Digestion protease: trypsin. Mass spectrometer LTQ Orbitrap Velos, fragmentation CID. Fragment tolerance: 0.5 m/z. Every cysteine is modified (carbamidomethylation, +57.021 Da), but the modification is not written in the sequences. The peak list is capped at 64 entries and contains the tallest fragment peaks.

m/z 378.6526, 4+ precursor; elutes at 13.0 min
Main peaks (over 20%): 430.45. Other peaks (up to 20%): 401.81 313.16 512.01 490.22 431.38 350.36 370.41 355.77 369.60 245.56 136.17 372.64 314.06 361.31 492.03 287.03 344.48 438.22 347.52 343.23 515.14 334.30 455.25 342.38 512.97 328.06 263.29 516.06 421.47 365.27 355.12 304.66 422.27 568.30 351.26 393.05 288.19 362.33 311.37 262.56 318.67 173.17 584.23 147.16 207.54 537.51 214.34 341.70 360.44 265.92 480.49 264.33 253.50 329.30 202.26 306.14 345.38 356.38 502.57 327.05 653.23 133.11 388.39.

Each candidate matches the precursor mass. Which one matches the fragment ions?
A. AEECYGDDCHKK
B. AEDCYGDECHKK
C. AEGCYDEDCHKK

Answer: A
Match counts for b and y ions: 11 for A, 5 for B and 7 for C.

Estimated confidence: 99%
Assignments: 136.17: Y immonium, 147.16: y1, 401.81: y6++, 430.45: y7++, 490.22: b4, 512.01: y8++